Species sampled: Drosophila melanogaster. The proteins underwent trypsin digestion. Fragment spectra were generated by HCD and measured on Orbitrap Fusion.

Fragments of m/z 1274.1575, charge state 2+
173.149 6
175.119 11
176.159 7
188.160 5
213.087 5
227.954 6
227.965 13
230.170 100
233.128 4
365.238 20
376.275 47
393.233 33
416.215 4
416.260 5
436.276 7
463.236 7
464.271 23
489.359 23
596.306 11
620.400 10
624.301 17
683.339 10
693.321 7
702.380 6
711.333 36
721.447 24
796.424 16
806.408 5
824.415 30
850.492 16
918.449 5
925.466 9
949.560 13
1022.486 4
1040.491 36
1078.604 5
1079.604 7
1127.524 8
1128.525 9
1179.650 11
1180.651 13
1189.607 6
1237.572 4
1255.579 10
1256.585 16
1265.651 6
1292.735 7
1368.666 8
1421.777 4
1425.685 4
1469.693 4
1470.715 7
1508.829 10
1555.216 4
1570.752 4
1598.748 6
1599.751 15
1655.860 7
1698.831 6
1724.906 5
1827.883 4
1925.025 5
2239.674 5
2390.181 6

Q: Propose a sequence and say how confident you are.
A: (tmt)-YAC(cam)SITDSQLTEVETMLK(tmt) (confidence 0.99)

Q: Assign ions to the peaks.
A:
230.170  cleaved tag
376.275  y1
711.333  b4
1040.491  b7
393.233  b1
824.415  b5
721.447  y4
489.359  y2
464.271  b2
365.238  a1
624.301  b3
796.424  a5
850.492  y5
949.560  y6
1180.651  y8 M+1
1179.650  y8
596.306  a3
620.400  y3
683.339  a4
1255.579  b9
925.466  b6
1128.525  b8 M+1
1127.524  b8
1368.666  b10
436.276  a2
1292.735  y9
1079.604  y7 M+1
693.321  b4-H2O
1598.748  b12
702.380  y10-NH3^2
1265.651  precursor-NH3^2
1078.604  y7
806.408  b5-H2O
1022.486  b7-H2O
1237.572  b9-H2O
1570.752  a12

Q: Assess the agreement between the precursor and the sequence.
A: With a calculated m/z of 1274.1580, the error comes to -0.4 ppm.

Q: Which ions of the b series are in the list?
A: b1, b2, b3, b4, b5, b6, b7, b8, b9, b10 and b12.

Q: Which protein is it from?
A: non-specific serine/threonine protein kinase (sti, M9PI41), residues 1049 to 1066.

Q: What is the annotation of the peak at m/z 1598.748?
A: Assignment for m/z 1598.748: b12, i.e. the first 12 residues (YACSITDSQLTE), charge 1+.